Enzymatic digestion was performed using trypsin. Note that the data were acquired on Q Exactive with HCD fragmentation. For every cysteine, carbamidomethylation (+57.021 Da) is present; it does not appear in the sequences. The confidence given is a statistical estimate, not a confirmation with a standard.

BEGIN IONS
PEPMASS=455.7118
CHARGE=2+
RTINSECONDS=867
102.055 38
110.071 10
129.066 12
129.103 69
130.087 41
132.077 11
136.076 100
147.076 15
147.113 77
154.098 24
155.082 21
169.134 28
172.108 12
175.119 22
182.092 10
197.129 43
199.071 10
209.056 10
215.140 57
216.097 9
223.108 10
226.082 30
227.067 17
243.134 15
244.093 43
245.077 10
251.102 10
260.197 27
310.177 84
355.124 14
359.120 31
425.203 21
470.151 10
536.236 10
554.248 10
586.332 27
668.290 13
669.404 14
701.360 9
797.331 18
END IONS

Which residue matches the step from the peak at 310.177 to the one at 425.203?
The step is 115.026; aspartate (D) has residue mass 115.027 and matches it.

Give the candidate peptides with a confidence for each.
IENEDYK (confidence 0.99)

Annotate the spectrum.
imm E = 102.055, y1-H2O = 129.103, y1-NH3 = 130.087, imm Y = 136.076, y1 = 147.113, a2 = 215.140, int EN-CO = 216.097, int EN-H2O = 226.082, int ED-H2O = 227.067, b2 = 243.134, int EN = 244.093, int ED = 245.077, y2 = 310.177, int NED = 359.120, y3 = 425.203, y4-H2O = 536.236, y4 = 554.248, y5 = 668.290, y6 = 797.331